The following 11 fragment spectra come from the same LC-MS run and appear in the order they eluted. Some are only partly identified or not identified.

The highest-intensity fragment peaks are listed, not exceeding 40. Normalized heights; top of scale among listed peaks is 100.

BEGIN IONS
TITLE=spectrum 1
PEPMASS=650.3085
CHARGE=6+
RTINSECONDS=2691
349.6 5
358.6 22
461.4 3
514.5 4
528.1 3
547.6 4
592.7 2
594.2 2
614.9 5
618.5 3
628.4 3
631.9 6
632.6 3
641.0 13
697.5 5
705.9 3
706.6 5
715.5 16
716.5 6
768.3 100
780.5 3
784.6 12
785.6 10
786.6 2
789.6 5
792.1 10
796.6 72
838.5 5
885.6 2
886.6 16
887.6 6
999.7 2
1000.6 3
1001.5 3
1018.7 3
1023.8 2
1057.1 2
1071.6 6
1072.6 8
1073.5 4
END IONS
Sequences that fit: {"ASKPEDWDEREEIADPEDKKPEGWDDIPATIADK at M+1": 0.60}
Ion assignments: {"618.5": "y6", "715.5": "y7", "358.6": "y7²⁺", "628.4": "b6", "886.6": "b15²⁺", "999.7": "b17²⁺", "1057.1": "b18²⁺", "784.6": "b13-H2O²⁺ or b20-H2O³⁺", "716.5": "y7 iso1"}

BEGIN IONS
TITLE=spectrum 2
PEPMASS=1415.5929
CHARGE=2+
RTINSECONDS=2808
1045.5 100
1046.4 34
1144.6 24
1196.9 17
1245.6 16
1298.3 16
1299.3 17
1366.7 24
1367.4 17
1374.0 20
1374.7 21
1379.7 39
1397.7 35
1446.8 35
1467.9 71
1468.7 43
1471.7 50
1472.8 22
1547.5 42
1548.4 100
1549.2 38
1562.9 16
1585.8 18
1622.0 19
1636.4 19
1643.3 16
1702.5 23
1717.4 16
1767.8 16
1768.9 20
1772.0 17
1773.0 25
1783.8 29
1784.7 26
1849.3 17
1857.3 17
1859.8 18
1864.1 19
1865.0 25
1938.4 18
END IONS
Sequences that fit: {"QGYETIMM[+15.9949]NC[+57.0215]NPETVSTDYDTSTR at M+1": 0.45, "QGYETIM[+15.9949]MNC[+57.0215]NPETVSTDYDTSTR at M+1": 0.40}
The doubt is over which residue is modified.
Ion assignments under the best match: {"1045.5": "y9", "1144.6": "y10", "1245.6": "y11", "1374.7": "y12", "1471.7": "y13", "1585.8": "y14", "1859.8": "y16", "1767.8": "b15-NH3", "1046.4": "y9 iso1", "1472.8": "y13 iso1", "1768.9": "b15-NH3 iso1"}

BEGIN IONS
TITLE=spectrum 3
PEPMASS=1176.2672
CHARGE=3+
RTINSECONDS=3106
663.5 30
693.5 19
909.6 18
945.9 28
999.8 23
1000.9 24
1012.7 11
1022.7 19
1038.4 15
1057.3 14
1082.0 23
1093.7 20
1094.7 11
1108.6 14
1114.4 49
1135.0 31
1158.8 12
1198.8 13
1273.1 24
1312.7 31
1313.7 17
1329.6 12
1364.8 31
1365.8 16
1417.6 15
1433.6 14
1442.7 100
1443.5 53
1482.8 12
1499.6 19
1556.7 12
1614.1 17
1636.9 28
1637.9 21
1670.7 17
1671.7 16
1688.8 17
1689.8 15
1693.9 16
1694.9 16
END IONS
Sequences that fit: {"SVLDNNPELYIHLQPN[+0.9840]KADGTLAITDSGIGMTK": 0.80, "SVLDNNPELYIHLQ[+0.9840]PNKADGTLAITDSGIGMTK": 0.05}
Ion assignments under the best match: {"693.5": "y7", "909.6": "y9", "1022.7": "y10", "1093.7": "y11", "1364.8": "y14", "1135.0": "y22²⁺", "1442.7": "y27²⁺", "1038.4": "y29³⁺", "1114.4": "y31³⁺", "1636.9": "b14", "945.9": "b26³⁺ or y19²⁺", "1094.7": "y11 iso1", "1365.8": "y14 iso1", "1637.9": "b14 iso1"}

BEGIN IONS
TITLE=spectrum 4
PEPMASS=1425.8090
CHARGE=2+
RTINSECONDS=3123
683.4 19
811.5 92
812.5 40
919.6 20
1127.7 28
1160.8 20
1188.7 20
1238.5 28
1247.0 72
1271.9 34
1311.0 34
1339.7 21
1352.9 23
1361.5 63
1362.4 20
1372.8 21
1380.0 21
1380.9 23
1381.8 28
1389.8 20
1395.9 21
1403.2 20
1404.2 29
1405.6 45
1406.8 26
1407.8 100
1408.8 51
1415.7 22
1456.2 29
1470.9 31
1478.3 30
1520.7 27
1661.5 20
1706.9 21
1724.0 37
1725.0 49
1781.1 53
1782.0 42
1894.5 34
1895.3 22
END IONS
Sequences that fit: {"TKKPLC[+57.0215]VELGPGVLGNIFDGIQRPLK at M+1": 0.90}
Order not shown by the fragments: T1-K2, K3-L9, P11-V13, L14-D19, G20-K26
Ion assignments: {"811.5": "y7", "1470.9": "y13", "1724.0": "y16", "1781.1": "y17", "1311.0": "y24²⁺", "1706.9": "y16-NH3", "1247.0": "y23²⁺ or b23²⁺", "812.5": "y7 iso1", "1725.0": "y16 iso1", "1782.0": "y17 iso1"}

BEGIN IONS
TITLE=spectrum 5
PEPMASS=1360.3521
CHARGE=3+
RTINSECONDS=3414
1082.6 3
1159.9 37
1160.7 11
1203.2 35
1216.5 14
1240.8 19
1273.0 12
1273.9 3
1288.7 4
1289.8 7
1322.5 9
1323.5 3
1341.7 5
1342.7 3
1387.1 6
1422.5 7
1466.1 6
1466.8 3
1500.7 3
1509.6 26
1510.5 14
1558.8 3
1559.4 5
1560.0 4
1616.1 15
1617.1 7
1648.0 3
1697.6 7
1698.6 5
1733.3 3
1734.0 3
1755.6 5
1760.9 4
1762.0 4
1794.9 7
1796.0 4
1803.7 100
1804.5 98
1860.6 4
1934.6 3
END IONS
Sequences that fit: {"LVFLPDYNVSSAEVIIPATELSQ[+0.9840]HISTAGTEASGTSNMK": 0.40, "LVFLPDYNVSSAEVIIPATELSQHISTAGTEASGTSN[+0.9840]MK": 0.35, "LVFLPDYNVSSAEVIIPATELSQHISTAGTEASGTSNMK at M+1": 0.10}
Deamidation and a 13C precursor both add about 1 Da.
Ion assignments under the best match: {"1082.6": "y11", "1341.7": "y14", "1159.9": "y23²⁺", "1216.5": "y24²⁺", "1273.0": "y25²⁺", "1322.5": "y26²⁺", "1387.1": "y27²⁺", "1509.6": "y30²⁺", "1559.4": "y31²⁺", "1616.1": "y32²⁺", "1755.6": "y34²⁺", "1803.7": "y35²⁺", "1203.2": "y35³⁺", "1860.6": "y36²⁺", "1240.8": "y36³⁺", "1648.0": "b15", "1760.9": "b16", "1288.7": "b12-H2O", "1342.7": "y14 iso1", "1762.0": "b16 iso1"}

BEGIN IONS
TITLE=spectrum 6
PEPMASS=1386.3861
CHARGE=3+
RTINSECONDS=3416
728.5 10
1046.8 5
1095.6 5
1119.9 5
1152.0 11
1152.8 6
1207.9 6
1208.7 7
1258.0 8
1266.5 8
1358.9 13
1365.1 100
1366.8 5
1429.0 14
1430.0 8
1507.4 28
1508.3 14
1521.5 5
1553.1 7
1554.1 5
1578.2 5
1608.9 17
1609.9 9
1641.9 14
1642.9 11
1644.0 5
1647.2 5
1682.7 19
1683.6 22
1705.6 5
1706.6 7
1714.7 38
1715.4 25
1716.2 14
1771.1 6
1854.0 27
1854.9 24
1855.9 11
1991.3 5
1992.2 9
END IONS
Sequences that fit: {"KGSITQLPILTM[+15.9949]PNDDITHPIPDLTGYITEGQIYIDR at M+2": 0.60, "KGSITQLPILTM[+15.9949]PN[+0.9840]DDITHPIPDLTGYITEGQIYIDR at M+1": 0.20, "KGSITQLPILTM[+15.9949]PNDDITHPIPDLTGYITEGQ[+0.9840]IYIDR at M+1": 0.10}
Deamidation and a 13C precursor both add about 1 Da.
Ion assignments under the best match: {"1641.9": "y14", "1429.0": "y25²⁺", "1553.1": "y27²⁺", "1714.7": "y30²⁺", "1771.1": "y31²⁺", "728.5": "b7", "1046.8": "b19²⁺", "1258.0": "b23²⁺", "1365.1": "b25²⁺", "1991.3": "b36²⁺", "1705.6": "y30-H2O²⁺", "1608.9": "b15-NH3", "1152.0": "y20²⁺ or b21²⁺", "1854.0": "y16 or b17", "1609.9": "b15-NH3 iso1", "1642.9": "y14 iso1"}

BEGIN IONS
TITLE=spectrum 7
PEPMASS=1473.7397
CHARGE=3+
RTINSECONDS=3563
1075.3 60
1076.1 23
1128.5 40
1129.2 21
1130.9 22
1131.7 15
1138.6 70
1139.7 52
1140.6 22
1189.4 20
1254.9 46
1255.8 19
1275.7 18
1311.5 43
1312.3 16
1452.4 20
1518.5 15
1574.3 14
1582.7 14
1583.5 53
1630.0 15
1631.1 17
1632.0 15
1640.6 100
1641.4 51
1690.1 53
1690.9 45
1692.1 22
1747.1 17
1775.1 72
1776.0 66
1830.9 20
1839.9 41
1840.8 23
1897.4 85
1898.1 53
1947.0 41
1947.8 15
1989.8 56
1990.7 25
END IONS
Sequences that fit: {"IAVELVDEGLVDEDEAVLMVEPGHLDQLLHPQFANEAAYK at M+2": 0.45, "IAVELVDEGLVDEDEAVLMVEPGHLDQ[+0.9840]LLHPQFANEAAYK at M+1": 0.25, "IAVELVDEGLVDEDEAVLMVEPGHLDQLLHPQFAN[+0.9840]EAAYK at M+1": 0.15}
Deamidation and a 13C precursor both add about 1 Da.
Ion assignments under the best match: {"1138.6": "y10", "1275.7": "y11", "1630.0": "y14", "1075.3": "y19²⁺", "1189.4": "y21²⁺", "1254.9": "y22²⁺", "1311.5": "y23²⁺", "1518.5": "y27²⁺", "1582.7": "y28²⁺", "1690.1": "y30²⁺", "1775.1": "y32²⁺", "1839.9": "y33²⁺", "1897.4": "y34²⁺", "1574.3": "y28-NH3²⁺ or y28-H2O²⁺", "1640.6": "b30²⁺ or y29²⁺"}

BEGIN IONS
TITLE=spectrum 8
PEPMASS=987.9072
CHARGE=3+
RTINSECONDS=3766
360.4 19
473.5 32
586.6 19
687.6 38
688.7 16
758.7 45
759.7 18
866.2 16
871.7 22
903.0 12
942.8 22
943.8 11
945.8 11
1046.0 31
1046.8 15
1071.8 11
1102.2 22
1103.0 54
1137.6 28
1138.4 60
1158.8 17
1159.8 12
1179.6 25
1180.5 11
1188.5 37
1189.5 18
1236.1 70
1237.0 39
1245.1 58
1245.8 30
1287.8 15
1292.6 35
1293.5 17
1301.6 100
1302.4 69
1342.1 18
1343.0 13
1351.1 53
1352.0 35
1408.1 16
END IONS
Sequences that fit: {"VVQVQRPLLIIAEDVESEALATLIVNK at M+1": 0.90}
Order not shown by the fragments: V1-V15
Ion assignments: {"360.4": "y3", "473.5": "y4", "586.6": "y5", "687.6": "y6", "758.7": "y7", "871.7": "y8", "942.8": "y9", "1071.8": "y10", "1158.8": "y11", "1287.8": "y12", "945.8": "b17²⁺", "1046.0": "b19²⁺", "1102.2": "b20²⁺", "1137.6": "b21²⁺", "1188.5": "b22²⁺", "1245.1": "b23²⁺", "1301.6": "b24²⁺", "1351.1": "b25²⁺", "1408.1": "b26²⁺", "1179.6": "b22-H2O²⁺", "1236.1": "b23-H2O²⁺", "1292.6": "b24-H2O²⁺", "1342.1": "b25-H2O²⁺", "688.7": "y6 iso1", "759.7": "y7 iso1", "943.8": "y9 iso1", "1159.8": "y11 iso1"}

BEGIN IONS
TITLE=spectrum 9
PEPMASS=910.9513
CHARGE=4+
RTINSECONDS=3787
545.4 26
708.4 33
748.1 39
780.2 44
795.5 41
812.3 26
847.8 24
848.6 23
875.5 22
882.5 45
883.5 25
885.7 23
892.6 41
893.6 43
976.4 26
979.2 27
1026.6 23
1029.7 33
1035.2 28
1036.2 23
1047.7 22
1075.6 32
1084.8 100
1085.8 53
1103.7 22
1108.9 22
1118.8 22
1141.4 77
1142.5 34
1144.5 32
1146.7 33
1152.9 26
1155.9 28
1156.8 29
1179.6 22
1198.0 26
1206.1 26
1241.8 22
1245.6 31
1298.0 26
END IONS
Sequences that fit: {"IALTTAEYLAYEC[+57.0215]GYHVLVILTDM[+15.9949]SSYADALR at M+2": 0.90}
Order not shown by the fragments: I1-A10, Y11-L18, D23-M24, A28-R32
Ion assignments: {"545.4": "y5", "708.4": "y6", "795.5": "y7", "882.5": "y8", "1144.5": "y10", "1245.6": "y11", "1047.7": "b10", "1035.2": "b18²⁺", "1084.8": "b19²⁺", "1141.4": "b20²⁺", "1198.0": "b21²⁺", "1206.1": "y21-H2O²⁺", "1029.7": "y9 or b10-H2O", "883.5": "y8 iso1"}

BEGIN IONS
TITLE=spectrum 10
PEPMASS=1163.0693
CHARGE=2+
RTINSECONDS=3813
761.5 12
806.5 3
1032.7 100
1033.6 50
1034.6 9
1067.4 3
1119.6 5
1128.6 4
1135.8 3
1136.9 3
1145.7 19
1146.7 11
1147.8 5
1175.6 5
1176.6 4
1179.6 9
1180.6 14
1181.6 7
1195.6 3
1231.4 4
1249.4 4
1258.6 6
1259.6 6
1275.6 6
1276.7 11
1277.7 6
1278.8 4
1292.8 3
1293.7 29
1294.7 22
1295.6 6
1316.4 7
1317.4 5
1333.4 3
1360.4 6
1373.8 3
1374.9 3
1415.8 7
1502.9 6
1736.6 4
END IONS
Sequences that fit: {"VFIMDNCEDLIPEWLNFVK": 0.90}
Order not shown by the fragments: V1-C7, P12-E13, W14-K19
Ion assignments: {"806.5": "y6", "1032.7": "y8", "1145.7": "y9", "1373.8": "y11", "1502.9": "y12", "1067.4": "b9", "1180.6": "b10", "1293.7": "b11", "1275.6": "b11-H2O", "1276.7": "b11-NH3", "1033.6": "y8 iso1", "1146.7": "y9 iso1", "1181.6": "b10 iso1", "1277.7": "b11-NH3 iso1", "1294.7": "b11 iso1", "1374.9": "y11 iso1"}

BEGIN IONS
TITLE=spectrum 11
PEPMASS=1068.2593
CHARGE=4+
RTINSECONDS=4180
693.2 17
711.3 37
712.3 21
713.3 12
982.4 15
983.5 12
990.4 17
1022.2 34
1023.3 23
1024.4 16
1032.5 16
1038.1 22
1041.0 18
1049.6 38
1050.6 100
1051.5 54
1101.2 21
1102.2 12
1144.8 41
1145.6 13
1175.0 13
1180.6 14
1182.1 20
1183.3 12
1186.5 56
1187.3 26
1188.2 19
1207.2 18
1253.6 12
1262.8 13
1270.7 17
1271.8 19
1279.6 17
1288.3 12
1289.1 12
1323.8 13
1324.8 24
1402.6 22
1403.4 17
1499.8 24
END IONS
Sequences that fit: {"MTPQPGVPPEEC[+57.0215]GAAVAAESSTGTWTTVWTDGLTSLDRYK at M+3": 0.60}
Ion assignments: {"1022.2": "y17²⁺", "1050.6": "y18²⁺", "1101.2": "y19²⁺", "1144.8": "y20²⁺", "1288.3": "y23²⁺", "982.4": "y28³⁺", "1186.5": "y33³⁺", "711.3": "b7", "990.4": "b20²⁺", "1323.8": "y24²⁺ or b12", "712.3": "b7 iso1"}

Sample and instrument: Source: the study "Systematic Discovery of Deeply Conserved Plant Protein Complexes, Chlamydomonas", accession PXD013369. Sample source (organism): Chlamydomonas reinhardtii. Co-fractionation mass spectrometry (CF-MS) of Chlamydomonas reinhardtii native protein extracts, used to find conserved plant protein complexes. Whole-organism extract of strain UTEX 90 was separated by size exclusion and by ion exchange chromatography. An attempted nuclear extract of the cell-wall-less strain UTEX 2337 was separated by size exclusion. Each fraction was analysed by LC-MS/MS. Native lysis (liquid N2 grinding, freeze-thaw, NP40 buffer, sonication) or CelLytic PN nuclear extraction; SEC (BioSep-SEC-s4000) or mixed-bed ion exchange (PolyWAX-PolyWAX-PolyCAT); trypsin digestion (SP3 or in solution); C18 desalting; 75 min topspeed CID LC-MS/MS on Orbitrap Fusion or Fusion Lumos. Sample conditions: run type: fraction series; material: whole cells; fraction: 50. Proteins were digested with trypsin. Which fragmentation method? CID. Fragment m/z values are accurate only to about 0.5.